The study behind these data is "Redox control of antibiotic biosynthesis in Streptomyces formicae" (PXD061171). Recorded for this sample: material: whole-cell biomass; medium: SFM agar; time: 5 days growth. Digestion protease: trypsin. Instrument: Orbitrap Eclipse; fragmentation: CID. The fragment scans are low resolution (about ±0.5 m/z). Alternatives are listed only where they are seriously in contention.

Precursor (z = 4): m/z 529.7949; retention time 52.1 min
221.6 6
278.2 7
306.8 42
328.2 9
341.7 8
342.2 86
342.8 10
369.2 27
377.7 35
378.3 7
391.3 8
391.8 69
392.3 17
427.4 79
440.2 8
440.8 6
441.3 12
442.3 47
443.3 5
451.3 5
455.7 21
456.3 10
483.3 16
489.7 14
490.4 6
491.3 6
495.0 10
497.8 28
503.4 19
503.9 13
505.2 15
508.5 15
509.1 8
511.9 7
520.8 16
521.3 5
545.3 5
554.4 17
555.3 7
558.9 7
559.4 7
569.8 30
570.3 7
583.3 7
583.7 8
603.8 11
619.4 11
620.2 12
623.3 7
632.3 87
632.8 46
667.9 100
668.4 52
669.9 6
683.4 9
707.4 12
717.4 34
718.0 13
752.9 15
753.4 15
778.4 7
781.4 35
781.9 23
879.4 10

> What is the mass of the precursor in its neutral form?
From (m/z − 1.00728) × 4 we get 2115.150 Da.

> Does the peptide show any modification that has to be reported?
Yes. Modification(s): a TMTpro tag on the N-terminus.

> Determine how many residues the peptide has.
18 amino acid residues.

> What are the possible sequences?
(tmtpro)-HLGAVAGVEVTASHNPPR, 0.99

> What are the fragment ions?
y3 369.2 | y4 483.3 | y5 620.2 | y6 707.4 | y7 778.4 | y8 879.4 | y9(2+) 489.7 | y10(2+) 554.4 | y11(2+) 603.8 | y12(2+) 632.3 | y13(2+) 667.9 | y14(2+) 717.4 | y15(2+) 753.4 | y16(2+) 781.4 | b1 442.3 | b2(2+) 278.2 | b3(2+) 306.8 | b4 683.4 | b4(2+) 342.2 | b5(2+) 391.8 | b6(2+) 427.4 | b7(2+) 455.7 | b8(2+) 505.2 | b9(2+) 569.8 | b10(2+) 619.4 | b11(2+) 669.9 | y12-H2O(2+) 623.3 | b1 13C 443.3